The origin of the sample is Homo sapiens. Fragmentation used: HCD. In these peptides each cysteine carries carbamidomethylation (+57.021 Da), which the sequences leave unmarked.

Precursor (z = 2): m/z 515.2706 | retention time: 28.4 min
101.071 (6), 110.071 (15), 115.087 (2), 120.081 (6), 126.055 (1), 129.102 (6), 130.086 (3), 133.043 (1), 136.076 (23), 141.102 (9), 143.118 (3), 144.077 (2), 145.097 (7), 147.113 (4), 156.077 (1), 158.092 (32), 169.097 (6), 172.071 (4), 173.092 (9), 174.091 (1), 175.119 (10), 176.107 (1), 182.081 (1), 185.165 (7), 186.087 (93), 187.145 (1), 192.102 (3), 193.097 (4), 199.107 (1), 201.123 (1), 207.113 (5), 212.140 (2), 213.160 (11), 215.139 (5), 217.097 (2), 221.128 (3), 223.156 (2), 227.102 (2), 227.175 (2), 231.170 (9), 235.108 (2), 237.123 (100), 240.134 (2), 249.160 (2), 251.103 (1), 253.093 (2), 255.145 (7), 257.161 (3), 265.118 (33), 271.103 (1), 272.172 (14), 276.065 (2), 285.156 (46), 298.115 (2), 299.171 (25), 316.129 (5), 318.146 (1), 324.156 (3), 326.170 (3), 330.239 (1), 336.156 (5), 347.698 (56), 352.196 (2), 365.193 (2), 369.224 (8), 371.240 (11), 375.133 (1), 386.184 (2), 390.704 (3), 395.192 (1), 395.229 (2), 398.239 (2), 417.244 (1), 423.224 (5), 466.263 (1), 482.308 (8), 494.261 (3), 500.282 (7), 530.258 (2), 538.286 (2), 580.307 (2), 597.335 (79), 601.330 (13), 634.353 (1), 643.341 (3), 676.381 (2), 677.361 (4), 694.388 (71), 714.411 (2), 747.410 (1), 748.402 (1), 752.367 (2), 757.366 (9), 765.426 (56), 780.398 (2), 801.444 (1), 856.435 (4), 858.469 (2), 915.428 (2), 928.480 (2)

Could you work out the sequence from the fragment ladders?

Converting the precursor at m/z 515.2706 (2+) to neutral mass gives 1028.527 Da.

From the C-terminus, the y series, with water plus one proton (19.018) as its origin:
y1 175.119: +156.101 = R
y2 272.172: +97.053 = P
y3 371.240: +99.068 = V
y4 500.282: +129.042 = E
y5 597.335: +97.053 = P
y6 694.388: +97.053 = P
y7 765.426: +71.038 = A
y8 928.480: +163.054 = Y
Step from the last y ion to MH+: 101.05 = T

b series, N-terminal end first, starting from the mass of a proton (1.007):
b2 265.118: +264.111 = perhaps T + Y (order unknown)
b3 336.156: +71.038 = A
b5 530.258: +194.102 = tentatively P + P

This spectrum was matched to TYAPPEVPR, which has a computed mass of 1028.529 Da.

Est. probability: 99%
Labelled peaks: 136.076 is imm. Y, 141.102 is int. AP-CO, 158.092 is y(1)-NH3, 169.097 is int. AP, 175.119 is y(1), 199.107 is int. PE-CO, 207.113 is int. YA-CO, 227.102 is int. PE, 235.108 is int. YA, 237.123 is a(2), 255.145 is y(2)-NH3, 265.118 is b(2), 272.172 is y(2), 299.171 is y(5)^2, 318.146 is b(3)-H2O, 324.156 is int. PPE, 326.170 is int. PEV, 336.156 is b(3), 347.698 is y(6)^2, 371.240 is y(3), 395.192 is int. APPE, 423.224 is int. PPEV, 500.282 is y(4), 530.258 is b(5), 580.307 is y(5)-NH3, 597.335 is y(5), 676.381 is y(6)-H2O, 677.361 is y(6)-NH3, 694.388 is y(6), 747.410 is y(7)-H2O, 748.402 is y(7)-NH3, 765.426 is y(7), 928.480 is y(8)